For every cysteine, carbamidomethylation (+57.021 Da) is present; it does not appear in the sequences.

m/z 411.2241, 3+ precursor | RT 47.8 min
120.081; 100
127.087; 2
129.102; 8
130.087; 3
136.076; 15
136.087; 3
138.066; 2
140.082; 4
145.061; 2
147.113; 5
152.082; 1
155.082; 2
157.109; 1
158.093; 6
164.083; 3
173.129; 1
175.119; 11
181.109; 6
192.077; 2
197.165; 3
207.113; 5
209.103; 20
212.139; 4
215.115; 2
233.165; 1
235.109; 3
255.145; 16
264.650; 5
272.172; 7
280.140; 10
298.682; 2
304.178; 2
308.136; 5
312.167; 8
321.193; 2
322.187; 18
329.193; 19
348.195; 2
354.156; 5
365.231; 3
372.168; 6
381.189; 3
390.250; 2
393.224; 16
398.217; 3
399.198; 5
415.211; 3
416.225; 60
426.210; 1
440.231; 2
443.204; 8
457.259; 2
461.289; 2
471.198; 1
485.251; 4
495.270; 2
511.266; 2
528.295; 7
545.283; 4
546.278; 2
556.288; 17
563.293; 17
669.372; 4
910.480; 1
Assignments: 175.119 (y1), 272.172 (y2), 329.193 (y3), 416.225 (y4), 563.293 (y5), 910.480 (y8), 322.187 (b3), 393.224 (b4), 556.288 (b5), 669.372 (b6), 157.109 (y1-H2O), 158.093 (y1-NH3), 255.145 (y2-NH3), 312.167 (y3-NH3), 398.217 (y4-H2O), 399.198 (y4-NH3), 545.283 (y5-H2O), 304.178 (b3-H2O), 365.231 (a4), 528.295 (a5), 127.087 (internal GP-CO), 145.061 (internal SG), 155.082 (internal GP), 181.109 (internal AH-CO), 207.113 (internal AY-CO), 209.103 (internal AH), 235.109 (internal AY), 280.140 (internal AHA), 372.168 (internal HAY), 443.204 (internal AHAY), 485.251 (internal HAYL), 120.081 (imm(F)), 136.076 (imm(Y))
Possible sequences:
  IAHAYLFSGPR: 99%
Molecular formula: C58H86N16O14; Calculated monoisotopic mass: 1230.6509 Da; Precursor error: -0.4 ppm; Matched intensity: 83%; Bond coverage: 8 of 10; From protein: DNA polymerase III subunit gamma/tau (dnaX, Q73K31); Position in protein: 37-47; Protein's organism: Treponema denticola; Precursor neutral mass: 1230.650 Da; Stretches of unproven order: I1-H3

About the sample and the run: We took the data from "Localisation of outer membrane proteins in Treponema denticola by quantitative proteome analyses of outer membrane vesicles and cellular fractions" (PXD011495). Species: Treponema denticola ATCC 35405. Conditions of this sample: strain: ATCC 35405. Digestion of the proteins employed trypsin. Instrument | Q Exactive.